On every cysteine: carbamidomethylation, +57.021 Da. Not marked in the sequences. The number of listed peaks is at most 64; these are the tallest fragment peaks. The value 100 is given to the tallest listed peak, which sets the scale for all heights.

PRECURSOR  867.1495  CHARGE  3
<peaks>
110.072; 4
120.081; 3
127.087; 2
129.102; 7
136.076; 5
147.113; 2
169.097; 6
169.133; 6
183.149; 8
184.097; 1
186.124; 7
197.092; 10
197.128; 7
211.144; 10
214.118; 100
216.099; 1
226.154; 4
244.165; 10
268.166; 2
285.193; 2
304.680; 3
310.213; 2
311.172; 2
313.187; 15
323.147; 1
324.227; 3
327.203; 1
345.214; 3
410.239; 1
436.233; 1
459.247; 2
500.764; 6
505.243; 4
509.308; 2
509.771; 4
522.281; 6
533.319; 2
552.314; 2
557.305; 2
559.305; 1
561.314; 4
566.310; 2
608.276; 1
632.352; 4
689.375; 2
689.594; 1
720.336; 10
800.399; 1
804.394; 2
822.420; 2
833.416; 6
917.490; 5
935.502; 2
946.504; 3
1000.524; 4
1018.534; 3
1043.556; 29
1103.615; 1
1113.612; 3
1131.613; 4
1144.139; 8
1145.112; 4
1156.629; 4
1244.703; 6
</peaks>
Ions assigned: 214.118 b2, 1043.556 y9, 313.187 b3, 244.165 y2, 211.144 internal-IP, 197.092 b2-NH3, 720.336 y6, 183.149 internal-IP-CO, 186.124 a2, 197.128 internal-VP, 129.102 y1-H2O, 833.416 y7, 169.133 internal-VP-CO, 522.281 y9^2+, 1156.629 y10, 110.072 immonium H, 505.243 y4, 226.154 y2-H2O, 561.314 internal-PVIGGH, 324.227 internal-IIP, 345.214 y3, 946.504 y8, 310.213 internal-PVI, 147.113 y1, 285.193 a3, 509.308 b5, 311.172 internal-NVP, 327.203 y3-H2O, 216.099 internal-SQ, 323.147 internal-GGHA, 410.239 b4
Hits:
#1 VNVPVIGGHAGK(+100.02)TIIPLISQCTPK (99%)
Modified residues: succinylation on K12
Chemical formula: C116H195N31O34S
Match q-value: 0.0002
Organism: Mus musculus
Order taken from the database: V1-N2, I6-I14, S19-Q20

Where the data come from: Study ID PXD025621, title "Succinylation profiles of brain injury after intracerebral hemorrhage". The biological material was derived from Mus musculus. The sample was digested using trypsin. Fragmentation was carried out by HCD, with Q Exactive HF as the instrument.